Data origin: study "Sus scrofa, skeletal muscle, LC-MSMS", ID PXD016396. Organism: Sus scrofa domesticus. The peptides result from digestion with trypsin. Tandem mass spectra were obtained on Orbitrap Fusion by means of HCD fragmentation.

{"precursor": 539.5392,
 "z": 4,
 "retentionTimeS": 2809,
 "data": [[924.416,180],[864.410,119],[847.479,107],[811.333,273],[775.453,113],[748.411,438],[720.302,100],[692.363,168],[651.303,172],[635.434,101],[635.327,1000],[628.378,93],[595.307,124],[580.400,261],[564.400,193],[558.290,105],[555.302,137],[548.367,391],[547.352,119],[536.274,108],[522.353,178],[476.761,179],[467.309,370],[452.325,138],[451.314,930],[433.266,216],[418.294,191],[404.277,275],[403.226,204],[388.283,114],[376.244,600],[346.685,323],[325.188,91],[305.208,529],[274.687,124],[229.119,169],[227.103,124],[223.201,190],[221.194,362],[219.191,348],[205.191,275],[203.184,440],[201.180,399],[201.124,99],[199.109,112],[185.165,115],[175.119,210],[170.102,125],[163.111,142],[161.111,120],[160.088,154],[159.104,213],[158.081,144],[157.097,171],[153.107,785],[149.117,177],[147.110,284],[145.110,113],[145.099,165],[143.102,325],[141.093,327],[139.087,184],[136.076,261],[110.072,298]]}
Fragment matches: 451.314 -> y(1) +K(+304.21), 555.302 -> b(2) +(+304.21)-SY, 692.363 -> b(3) +H, 346.685 -> b(3)^2, 403.226 -> b(4)^2 +I, 476.761 -> b(5)^2 +F, 558.290 -> b(6)^2 +Y, 110.072 -> immonium H, 136.076 -> immonium Y
Match: (+304.21)-SYHIFYQIM(+15.99)SNK(+304.21) (prob. 98%)
Molecular formula: C85[13C]14H151N23[15N]2O26S
Calculated mass: 2154.1393 Da
Bonds covered: 6 of 11
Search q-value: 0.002
Observed mass: 2154.128 Da
Stretches of unproven order: S1-Y2, Q7-N11